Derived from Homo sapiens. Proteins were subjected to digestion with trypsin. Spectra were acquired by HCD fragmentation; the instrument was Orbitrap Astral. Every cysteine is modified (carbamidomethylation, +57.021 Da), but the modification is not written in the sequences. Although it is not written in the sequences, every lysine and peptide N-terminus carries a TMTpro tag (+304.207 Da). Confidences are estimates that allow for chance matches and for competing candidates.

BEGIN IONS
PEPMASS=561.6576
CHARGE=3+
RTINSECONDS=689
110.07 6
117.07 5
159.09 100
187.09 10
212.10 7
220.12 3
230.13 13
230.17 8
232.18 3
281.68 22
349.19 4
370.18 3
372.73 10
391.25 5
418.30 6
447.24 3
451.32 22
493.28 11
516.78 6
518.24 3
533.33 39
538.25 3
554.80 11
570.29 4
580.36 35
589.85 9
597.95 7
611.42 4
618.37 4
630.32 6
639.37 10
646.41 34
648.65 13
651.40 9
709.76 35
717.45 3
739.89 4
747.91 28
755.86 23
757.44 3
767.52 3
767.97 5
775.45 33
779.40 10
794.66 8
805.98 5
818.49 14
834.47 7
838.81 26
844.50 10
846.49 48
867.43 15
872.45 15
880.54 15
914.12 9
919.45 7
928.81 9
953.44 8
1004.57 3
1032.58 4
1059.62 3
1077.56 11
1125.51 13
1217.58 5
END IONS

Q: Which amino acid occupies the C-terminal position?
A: K, lysine.

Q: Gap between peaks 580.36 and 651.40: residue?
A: The step is 71.04; alanine (A) has residue mass 71.04 and matches it.

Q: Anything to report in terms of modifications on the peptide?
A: No.

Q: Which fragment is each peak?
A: [(159.09, "imm(W)"), (281.68, "y2-H2O 2+"), (418.30, "b1"), (451.32, "y1"), (533.33, "b2"), (580.36, "y2"), (646.41, "b3"), (651.40, "y3"), (757.44, "b4-H2O"), (775.45, "b4"), (818.49, "a5"), (846.49, "b5"), (1004.57, "a6"), (1032.58, "b6")]

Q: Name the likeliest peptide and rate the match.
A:
1. LDLEAWAEK - 0.99

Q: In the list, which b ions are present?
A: b1, b2, b3, b4, b5 and b6.